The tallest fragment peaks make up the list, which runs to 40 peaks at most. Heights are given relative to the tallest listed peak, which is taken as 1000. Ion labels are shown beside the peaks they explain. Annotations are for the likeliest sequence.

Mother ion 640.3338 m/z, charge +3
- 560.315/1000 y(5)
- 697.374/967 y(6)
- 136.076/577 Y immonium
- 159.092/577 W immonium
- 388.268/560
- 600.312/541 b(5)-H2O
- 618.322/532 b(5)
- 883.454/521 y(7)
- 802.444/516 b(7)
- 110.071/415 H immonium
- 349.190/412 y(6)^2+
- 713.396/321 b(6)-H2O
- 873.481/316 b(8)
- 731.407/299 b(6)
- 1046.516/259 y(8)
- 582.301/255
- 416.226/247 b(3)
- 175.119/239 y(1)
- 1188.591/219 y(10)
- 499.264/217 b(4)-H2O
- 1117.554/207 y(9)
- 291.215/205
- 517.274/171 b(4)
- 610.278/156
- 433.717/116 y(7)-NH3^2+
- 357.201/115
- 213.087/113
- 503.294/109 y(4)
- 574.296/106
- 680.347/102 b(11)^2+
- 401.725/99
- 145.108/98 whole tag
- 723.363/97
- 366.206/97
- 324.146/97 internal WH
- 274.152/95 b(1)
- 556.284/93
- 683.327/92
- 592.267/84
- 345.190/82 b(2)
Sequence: (+144.10)-EAATTIAAYWHGTQVR (almost certain, 99%)
Modifications: an iTRAQ 4-plex tag on the N-terminus
Chemical formula: C83[13C]3H131N24[15N]O25
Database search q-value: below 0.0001
From protein: Unconventional myosin-Ib (Myo1b, E9Q580)
Organism: Mus musculus
Measured neutral mass: 1917.980 Da

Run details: The material is from Mus musculus. Conditions of this sample: material: sperm; itraq mix: Cmtm4 knockout and wild type. Cleavage enzyme: trypsin. The instrument in this experiment was Q Exactive.